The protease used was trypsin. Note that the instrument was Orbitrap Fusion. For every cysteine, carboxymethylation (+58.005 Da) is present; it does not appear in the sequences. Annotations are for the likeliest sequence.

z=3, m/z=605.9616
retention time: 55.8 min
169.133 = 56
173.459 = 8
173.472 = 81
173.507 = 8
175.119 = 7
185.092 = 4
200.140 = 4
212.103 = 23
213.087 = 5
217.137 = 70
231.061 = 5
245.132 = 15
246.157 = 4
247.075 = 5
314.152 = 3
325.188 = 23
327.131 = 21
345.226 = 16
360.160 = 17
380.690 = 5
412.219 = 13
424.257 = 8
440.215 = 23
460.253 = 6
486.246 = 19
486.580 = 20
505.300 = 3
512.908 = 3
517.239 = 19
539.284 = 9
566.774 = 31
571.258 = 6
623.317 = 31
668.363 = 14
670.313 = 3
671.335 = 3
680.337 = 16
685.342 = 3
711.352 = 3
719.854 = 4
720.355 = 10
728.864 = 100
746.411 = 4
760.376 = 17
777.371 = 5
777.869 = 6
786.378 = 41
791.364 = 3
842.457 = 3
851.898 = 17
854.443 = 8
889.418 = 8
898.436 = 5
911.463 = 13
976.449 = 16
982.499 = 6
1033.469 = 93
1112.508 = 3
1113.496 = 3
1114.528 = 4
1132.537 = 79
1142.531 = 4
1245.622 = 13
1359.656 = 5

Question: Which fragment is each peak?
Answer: 175.119 y1; 246.157 y2; 345.226 y3; 460.253 y4; 623.317 y5; 760.376 y6; 380.690 y6++; 889.418 y7; 976.449 y8; 1033.469 y9; 517.239 y9++; 1132.537 y10; 566.774 y10++; 1245.622 y11; 1359.656 y12; 680.337 y12++; 728.864 y13++; 486.246 y13+++; 786.378 y14++; 851.898 y15++; 245.132 b2; 360.160 b3; 571.258 b5; 1114.528 y10-H2O; 671.335 y12-H2O++; 719.854 y13-H2O++; 720.355 y13-NH3++; 777.371 y14-H2O++; 777.869 y14-NH3++; 217.137 a2; 185.092 int. DP-CO; 212.103 int. PN; 213.087 int. DP; 247.075 int. MD; 325.188 int. PNI; 327.131 int. DPN; 424.257 int. PNIV; 440.215 int. DPNI; 486.580 y13+++ isotope

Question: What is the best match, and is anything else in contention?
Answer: IMDPNIVGSEHYDVAR - very strong